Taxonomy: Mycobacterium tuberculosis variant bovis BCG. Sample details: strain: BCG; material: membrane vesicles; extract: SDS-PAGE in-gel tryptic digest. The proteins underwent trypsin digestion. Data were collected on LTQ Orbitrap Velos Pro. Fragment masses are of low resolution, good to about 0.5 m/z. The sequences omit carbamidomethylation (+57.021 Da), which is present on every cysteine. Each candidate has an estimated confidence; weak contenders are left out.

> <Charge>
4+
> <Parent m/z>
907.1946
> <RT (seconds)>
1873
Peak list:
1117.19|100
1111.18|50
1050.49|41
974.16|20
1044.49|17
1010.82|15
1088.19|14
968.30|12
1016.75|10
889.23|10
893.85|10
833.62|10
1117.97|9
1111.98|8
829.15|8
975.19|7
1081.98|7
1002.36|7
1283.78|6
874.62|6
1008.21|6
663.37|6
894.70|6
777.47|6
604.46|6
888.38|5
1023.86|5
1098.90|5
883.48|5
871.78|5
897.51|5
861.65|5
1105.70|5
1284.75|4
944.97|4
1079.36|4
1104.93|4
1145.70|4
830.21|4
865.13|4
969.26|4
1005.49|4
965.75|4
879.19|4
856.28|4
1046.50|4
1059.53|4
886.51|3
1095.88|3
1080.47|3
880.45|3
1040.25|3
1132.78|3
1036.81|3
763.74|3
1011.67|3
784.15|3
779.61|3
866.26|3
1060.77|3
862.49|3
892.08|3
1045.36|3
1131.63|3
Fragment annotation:
mz,ion
1059.53,y11
1016.75,y29^3
1050.49,y30^3
1088.19,y31^3
968.30,b18^2
893.85,y17-H2O^2 or y17-NH3^2
974.16,y28^3 or y19^2
1010.82,y29-H2O^3 or y29-NH3^3
1044.49,y30-H2O^3 or y30-NH3^3
1117.19,y32^3 or b32^3
First choice: YLSLTQSNADEDKLVGSIHPSM(ox)YPTGTVDVGGTR as its M+1 isotope [medium, 80%]